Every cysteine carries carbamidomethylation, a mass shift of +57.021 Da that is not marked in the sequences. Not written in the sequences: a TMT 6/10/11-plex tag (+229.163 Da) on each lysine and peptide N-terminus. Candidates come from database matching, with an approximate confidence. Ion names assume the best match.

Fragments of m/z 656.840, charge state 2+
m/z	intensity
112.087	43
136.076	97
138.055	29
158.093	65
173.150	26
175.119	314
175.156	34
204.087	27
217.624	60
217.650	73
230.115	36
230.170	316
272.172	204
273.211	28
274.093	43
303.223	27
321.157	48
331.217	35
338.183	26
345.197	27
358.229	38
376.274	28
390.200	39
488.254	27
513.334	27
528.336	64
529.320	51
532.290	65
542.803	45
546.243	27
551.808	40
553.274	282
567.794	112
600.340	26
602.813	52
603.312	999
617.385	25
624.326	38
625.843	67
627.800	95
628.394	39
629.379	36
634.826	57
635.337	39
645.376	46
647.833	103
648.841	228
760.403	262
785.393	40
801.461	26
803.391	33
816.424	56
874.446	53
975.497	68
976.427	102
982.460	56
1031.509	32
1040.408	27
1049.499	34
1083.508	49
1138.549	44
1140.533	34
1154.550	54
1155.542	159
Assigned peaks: y1 175.119, y2 338.183, y4 553.274, y8 982.460, b1 331.217, b3 532.290, b4 645.376, b5 760.403, b6 874.446, b7 975.497, b8 1138.549, y1-17 158.093, y2-17 321.157, a1 303.223, a4 617.385, parent-18(2+) 647.833, Imm-R-17 112.087, Imm-Y 136.076, tag ion 230.170
Suggested sequence: TSNIDNTYR, probability 0.99
Modifications: only the fixed ones; Molecular formula: C52[13C]4H90N15[15N]O20; Theoretical neutral mass: 1311.6622 Da; Explained intensity: 37%; Bonds covered: 7 of 8; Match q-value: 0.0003; Protein: tRNA (guanine(37)-N1)-methyltransferase (Trmt5, A6HC55); Location: 232-240; Observed mass: 1311.665 Da; Stretches of unproven order: S2-N3

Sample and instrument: The sample is from Rattus norvegicus. Enzyme: trypsin. Instrument = Q Exactive HF; fragmentation = HCD.